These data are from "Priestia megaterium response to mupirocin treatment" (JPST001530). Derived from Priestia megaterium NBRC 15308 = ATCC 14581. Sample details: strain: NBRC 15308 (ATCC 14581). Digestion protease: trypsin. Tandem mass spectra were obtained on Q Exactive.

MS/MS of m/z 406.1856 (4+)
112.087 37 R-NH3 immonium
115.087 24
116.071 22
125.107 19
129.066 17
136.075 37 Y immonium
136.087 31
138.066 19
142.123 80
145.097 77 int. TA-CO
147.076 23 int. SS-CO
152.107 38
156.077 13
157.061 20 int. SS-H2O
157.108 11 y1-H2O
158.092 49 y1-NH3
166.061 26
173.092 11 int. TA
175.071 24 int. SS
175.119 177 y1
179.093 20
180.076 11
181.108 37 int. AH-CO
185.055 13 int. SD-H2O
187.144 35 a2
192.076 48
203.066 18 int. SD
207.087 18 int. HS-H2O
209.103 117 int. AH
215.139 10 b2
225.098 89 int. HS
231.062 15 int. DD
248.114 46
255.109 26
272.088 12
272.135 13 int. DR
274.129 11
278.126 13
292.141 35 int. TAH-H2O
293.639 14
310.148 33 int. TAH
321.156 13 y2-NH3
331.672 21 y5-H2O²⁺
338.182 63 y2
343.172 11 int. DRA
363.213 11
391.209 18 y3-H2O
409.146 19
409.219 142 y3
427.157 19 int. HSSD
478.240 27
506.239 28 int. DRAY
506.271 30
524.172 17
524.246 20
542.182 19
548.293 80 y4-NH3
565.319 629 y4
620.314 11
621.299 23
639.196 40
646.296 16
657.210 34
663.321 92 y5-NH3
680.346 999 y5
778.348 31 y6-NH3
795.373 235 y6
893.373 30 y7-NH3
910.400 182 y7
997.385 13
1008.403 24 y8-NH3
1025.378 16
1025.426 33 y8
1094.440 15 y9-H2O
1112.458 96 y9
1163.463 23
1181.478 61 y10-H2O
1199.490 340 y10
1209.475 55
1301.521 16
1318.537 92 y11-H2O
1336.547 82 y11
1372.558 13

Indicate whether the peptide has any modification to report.
No, none.

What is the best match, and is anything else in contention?
LTAHSSDDDDRAYR, probability 0.99

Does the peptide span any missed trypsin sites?
Total missed: 1 (after R11).

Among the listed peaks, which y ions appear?
y1, y2, y3, y4, y5, y6, y7, y8, y9, y10 and y11.

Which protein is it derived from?
2-oxoisovalerate dehydrogenase subunit alpha (bfmBAA, A0A0B6AK65), residues 249 to 262.

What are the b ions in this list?
b2.